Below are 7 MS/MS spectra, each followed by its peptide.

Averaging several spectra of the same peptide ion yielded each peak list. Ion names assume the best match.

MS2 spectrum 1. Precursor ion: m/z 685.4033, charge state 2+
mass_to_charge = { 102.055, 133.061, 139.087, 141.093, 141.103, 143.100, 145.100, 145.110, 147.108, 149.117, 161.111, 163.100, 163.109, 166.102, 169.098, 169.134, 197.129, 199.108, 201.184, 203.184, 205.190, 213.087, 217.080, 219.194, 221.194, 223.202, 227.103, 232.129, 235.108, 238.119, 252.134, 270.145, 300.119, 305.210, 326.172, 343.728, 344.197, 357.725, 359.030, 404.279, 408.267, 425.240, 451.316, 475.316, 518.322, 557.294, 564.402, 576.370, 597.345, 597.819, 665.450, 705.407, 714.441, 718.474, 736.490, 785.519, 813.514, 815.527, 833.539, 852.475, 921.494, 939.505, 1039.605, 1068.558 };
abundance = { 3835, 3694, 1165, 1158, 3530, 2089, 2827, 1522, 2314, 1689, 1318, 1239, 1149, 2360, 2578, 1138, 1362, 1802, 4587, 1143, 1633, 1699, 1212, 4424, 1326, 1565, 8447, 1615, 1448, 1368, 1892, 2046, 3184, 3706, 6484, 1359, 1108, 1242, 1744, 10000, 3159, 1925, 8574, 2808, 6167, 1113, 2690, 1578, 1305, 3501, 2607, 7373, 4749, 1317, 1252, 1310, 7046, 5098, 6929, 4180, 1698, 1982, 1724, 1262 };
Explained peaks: 133.061 y1 +N | 232.129 y2 +V | 557.294 y5 +PEV | 852.475 y8 +PVV | 404.279 b1 +(itraq8)-V | 518.322 b2 +N | 714.441 b4 +PV | 813.514 b5 +V | 1039.605 b7 +PE | 785.519 a5 | 326.172 VPE internal | 425.240 VVPE internal | 102.055 E immonium | 305.210 cleaved tag
Likeliest peptide: (itraq8)-VNPVVPEVVN, almost certain, 99%
Share of listed intensity explained: 32%
Residues whose order the peaks leave open: P3-V4, P6-E7

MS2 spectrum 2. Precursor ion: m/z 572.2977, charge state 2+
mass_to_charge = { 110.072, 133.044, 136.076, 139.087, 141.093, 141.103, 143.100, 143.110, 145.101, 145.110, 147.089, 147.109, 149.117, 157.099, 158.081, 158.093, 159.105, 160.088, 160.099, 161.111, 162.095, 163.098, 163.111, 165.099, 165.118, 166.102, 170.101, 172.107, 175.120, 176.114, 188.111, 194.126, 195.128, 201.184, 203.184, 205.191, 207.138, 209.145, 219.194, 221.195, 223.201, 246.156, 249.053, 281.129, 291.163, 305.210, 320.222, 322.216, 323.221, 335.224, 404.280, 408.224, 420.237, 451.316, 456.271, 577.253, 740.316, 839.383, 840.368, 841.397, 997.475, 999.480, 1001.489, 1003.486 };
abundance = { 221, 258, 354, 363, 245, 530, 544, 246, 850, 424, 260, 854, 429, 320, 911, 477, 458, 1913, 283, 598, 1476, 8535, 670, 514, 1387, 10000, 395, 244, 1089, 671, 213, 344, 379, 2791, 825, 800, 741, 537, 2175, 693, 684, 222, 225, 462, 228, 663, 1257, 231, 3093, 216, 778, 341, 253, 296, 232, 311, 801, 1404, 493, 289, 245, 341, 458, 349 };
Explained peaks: 175.120 y1 +R | 577.253 y5 | 740.316 y6 +Y | 404.280 b1 +(itraq8)-V | 158.093 y1-NH3 | 133.044 C(cam) immonium | 136.076 Y immonium | 305.210 cleaved tag
Likeliest peptide: (itraq8)-VYC(cam)NAGR, highly likely, 90%
Share of listed intensity explained: 8%
Residues whose order the peaks leave open: C3-G6

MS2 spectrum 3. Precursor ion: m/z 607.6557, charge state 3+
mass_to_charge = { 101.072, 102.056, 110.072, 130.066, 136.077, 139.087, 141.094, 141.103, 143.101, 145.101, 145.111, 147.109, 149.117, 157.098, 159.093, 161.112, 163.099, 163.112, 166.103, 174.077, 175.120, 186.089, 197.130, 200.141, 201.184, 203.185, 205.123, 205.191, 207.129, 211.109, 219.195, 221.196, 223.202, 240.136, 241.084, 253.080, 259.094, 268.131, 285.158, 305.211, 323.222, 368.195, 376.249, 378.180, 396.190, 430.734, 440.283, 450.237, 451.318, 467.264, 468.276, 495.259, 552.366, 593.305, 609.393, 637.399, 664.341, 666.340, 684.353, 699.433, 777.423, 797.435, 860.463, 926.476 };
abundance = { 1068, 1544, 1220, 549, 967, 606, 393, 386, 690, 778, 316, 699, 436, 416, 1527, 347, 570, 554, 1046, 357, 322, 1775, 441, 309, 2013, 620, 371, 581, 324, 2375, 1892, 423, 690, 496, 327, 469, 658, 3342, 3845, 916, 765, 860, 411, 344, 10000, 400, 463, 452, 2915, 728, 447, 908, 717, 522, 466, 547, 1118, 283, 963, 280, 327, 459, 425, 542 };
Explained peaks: 451.318 y1 +K(itraq8) | 637.399 y2 +W | 468.276 b1 +(itraq8)-Y | 684.353 b3 +SE | 797.435 b4 +L | 926.476 b5 +E | 666.340 b3-H2O | 440.283 a1 | 102.056 E immonium | 136.077 Y immonium | 159.093 W immonium | 305.211 cleaved tag
Likeliest peptide: (itraq8)-YSELEEEWK(itraq8), highly likely, 90%
Share of listed intensity explained: 19%
Residues whose order the peaks leave open: S2-E3

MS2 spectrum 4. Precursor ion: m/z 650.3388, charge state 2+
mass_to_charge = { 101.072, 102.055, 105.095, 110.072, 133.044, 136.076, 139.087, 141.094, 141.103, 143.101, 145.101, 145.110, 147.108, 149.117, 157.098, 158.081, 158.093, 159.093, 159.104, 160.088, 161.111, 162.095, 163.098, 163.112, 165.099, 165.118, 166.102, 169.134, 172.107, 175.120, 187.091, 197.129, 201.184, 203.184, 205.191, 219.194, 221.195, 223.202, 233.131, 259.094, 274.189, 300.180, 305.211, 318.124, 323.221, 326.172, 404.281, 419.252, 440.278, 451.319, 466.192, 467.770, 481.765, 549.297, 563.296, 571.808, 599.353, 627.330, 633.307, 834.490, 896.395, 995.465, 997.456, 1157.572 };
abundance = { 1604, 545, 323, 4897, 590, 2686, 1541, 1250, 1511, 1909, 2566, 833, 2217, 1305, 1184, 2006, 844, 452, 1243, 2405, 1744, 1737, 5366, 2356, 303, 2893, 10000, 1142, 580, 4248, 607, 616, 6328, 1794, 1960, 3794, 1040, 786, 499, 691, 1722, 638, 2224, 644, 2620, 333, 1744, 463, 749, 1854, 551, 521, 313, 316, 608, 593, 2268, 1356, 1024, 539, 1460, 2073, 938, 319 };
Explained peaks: 175.120 y1 +R | 466.192 y3 +MC(cam) | 896.395 y7 | 404.281 b1 +(itraq8)-V | 834.490 b5 | 158.093 y1-NH3 | 318.124 y2-NH3 | 102.055 E immonium | 133.044 C(cam) immonium | 305.211 cleaved tag
Likeliest peptide: (itraq8)-VSTLEMC(cam)R, highly likely, 90%
Share of listed intensity explained: 13%
Residues whose order the peaks leave open: S2-E5, M6-C7

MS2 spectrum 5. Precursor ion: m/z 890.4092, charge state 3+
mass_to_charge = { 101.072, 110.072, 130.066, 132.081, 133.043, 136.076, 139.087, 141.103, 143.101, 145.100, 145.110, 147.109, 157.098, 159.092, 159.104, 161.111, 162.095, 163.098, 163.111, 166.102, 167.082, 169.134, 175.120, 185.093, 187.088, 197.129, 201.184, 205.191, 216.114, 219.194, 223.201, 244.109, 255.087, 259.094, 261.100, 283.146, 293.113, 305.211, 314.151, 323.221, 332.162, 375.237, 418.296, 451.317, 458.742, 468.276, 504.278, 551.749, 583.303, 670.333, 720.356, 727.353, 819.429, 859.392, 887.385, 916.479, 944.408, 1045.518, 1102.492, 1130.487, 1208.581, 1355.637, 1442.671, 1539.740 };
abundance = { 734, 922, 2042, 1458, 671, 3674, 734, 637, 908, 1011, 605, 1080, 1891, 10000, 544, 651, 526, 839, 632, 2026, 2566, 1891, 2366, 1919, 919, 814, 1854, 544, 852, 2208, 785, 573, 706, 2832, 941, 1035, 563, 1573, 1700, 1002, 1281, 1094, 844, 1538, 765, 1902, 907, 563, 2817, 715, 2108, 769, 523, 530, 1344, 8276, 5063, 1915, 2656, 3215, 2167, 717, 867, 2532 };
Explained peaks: 175.120 y1 +R | 375.237 y3 +SI | 504.278 y4 +E | 720.356 y6 +SE | 819.429 y7 +V | 916.479 y8 +P | 458.742 y8(2+) | 1045.518 y9 +E | 1208.581 y10 +Y | 1355.637 y11 +F | 1442.671 y12 +S | 1539.740 y13 +P | 468.276 b1 +(itraq8)-Y | 583.303 b2 +D | 670.333 b3 +S | 727.353 b4 +G | 887.385 b5 +C(cam) | 944.408 b6 +G | 1130.487 b7 +W | 859.392 a5 | 1102.492 a7 | 157.098 PS-CO internal | 167.082 PS-H2O internal | 169.134 PV-CO internal | 185.093 PS internal | 197.129 PV internal | 216.114 GW-CO internal | 244.109 GW internal | 259.094 EE internal | 293.113 YE internal | 314.151 PSF-H2O internal | 332.162 PSF internal | 133.043 C(cam) immonium | 136.076 Y immonium | 159.092 W immonium | 305.211 cleaved tag
Likeliest peptide: (itraq8)-YDSGC(cam)GWPSFYEPVSEESIR, almost certain, 99%
Share of listed intensity explained: 73%
Residues whose order the peaks leave open: S15-E16, S18-I19

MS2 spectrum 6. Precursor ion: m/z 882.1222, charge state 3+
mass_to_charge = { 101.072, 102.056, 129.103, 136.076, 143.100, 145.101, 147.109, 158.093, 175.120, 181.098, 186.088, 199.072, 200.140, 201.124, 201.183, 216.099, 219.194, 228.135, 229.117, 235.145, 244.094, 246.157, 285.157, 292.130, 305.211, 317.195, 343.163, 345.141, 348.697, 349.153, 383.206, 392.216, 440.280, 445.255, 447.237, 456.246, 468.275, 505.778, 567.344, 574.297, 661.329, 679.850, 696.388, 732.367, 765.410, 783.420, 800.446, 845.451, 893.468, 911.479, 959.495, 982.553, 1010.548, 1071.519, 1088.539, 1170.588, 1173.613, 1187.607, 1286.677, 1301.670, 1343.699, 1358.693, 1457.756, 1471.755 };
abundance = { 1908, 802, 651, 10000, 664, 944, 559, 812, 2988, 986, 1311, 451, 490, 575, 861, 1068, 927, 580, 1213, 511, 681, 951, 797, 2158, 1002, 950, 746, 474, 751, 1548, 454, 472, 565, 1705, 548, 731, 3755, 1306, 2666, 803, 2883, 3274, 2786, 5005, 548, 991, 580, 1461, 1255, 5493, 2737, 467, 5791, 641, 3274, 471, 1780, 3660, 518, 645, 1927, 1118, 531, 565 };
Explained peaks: 175.120 y1 +R | 246.157 y2 +A | 317.195 y3 +A | 445.255 y4 +Q | 574.297 y5 +E | 661.329 y6 +S | 732.367 y7 +A | 845.451 y8 +L | 959.495 y9 +N | 1088.539 y10 +E | 1187.607 y11 +V | 1286.677 y12 +V | 1343.699 y13 +G | 1471.755 y14 +Q | 468.275 b1 +(itraq8)-Y | 567.344 b2 +V | 696.388 b3 +E | 783.420 b4 +S | 911.479 b5 +Q | 1010.548 b6 +V | 1173.613 b7 +Y | 1301.670 b8 +Q | 1358.693 b9 +G | 1457.756 b10 +V | 158.093 y1-NH3 | 1071.519 y10-NH3 | 1170.588 y11-NH3 | 765.410 b4-H2O | 893.468 b5-H2O | 440.280 a1 | 982.553 a6 | 186.088 QG internal | 200.140 QV-CO internal | 201.124 VE-CO internal | 216.099 SQ internal | 228.135 QV internal | 229.117 VE internal | 244.094 EN internal | 285.157 QGV internal | 292.130 YQ internal | 343.163 VEN internal | 345.141 ESQ internal | 349.153 YQG internal | 456.246 VENL internal | 101.072 Q immonium | 102.056 E immonium | 136.076 Y immonium | 305.211 cleaved tag
Likeliest peptide: (itraq8)-YVESQVYQGVVENLASEQAAR, almost certain, 99%
Share of listed intensity explained: 86%
Residues whose order the peaks leave open: none

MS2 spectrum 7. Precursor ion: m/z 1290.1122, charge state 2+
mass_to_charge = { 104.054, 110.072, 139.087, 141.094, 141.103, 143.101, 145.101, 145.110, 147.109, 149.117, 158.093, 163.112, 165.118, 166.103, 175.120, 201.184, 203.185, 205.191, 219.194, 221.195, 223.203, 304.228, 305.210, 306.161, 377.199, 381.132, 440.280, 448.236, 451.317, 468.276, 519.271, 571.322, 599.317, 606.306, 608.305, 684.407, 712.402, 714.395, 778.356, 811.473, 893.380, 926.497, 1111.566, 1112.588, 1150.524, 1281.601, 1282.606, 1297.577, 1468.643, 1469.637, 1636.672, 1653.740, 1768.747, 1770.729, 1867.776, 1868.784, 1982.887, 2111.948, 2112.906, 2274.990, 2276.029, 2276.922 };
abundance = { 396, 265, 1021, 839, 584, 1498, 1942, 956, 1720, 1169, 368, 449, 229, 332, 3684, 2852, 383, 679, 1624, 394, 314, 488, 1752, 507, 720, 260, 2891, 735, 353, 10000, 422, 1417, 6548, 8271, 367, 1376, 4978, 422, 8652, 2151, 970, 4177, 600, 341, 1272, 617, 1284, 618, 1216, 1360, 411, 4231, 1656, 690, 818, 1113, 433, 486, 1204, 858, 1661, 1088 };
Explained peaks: 175.120 y1 +R | 306.161 y2 +M | 377.199 y3 +A | 448.236 y4 +A | 519.271 y5 +A | 606.306 y6 +S | 778.356 y8 +GD | 893.380 y9 +D | 1150.524 y12 +GSI | 1297.577 y13 +F | 1468.643 y15 +GN | 1653.740 y17 +GQ | 1768.747 y18 +D | 2111.948 y21 +MLV | 468.276 b1 +(itraq8)-Y | 599.317 b2 +M | 712.402 b3 +L | 811.473 b4 +V | 926.497 b5 +D | 1111.566 b7 +GQ | 158.093 y1-NH3 | 1636.672 y17-NH3 | 440.280 a1 | 571.322 a2 | 684.407 a3 | 1281.601 parent-NH3(2+) | 104.054 M immonium | 305.210 cleaved tag | 1469.637 y15+i
Likeliest peptide: (itraq8)-YMLVDGQGNFGSIDGDSAAAMR, almost certain, 99%
Share of listed intensity explained: 72%
Residues whose order the peaks leave open: G6-Q7, G8-N9, G11-I13, G15-D16

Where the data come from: Sample from Escherichia coli. Ions fragmented via HCD.